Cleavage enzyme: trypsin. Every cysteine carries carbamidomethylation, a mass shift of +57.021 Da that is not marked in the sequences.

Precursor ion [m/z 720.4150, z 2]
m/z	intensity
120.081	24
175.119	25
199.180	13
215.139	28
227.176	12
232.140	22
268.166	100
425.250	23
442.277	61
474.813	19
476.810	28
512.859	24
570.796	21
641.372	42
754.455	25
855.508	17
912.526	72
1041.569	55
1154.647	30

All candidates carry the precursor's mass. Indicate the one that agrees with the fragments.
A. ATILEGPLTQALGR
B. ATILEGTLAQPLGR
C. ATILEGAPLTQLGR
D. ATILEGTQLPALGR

ATILEGTLAQPLGR, option B.

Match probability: 99%
Labelled peaks: 175.12 (y1); 199.18 (internal-IL-CO); 215.14 (internal-TI); 227.18 (internal-IL); 232.14 (y2); 268.17 (b3-H2O); 425.25 (y4-NH3); 442.28 (y4); 641.37 (y6); 754.46 (y7); 855.51 (y8); 912.53 (y9); 1041.57 (y10); 1154.65 (y11)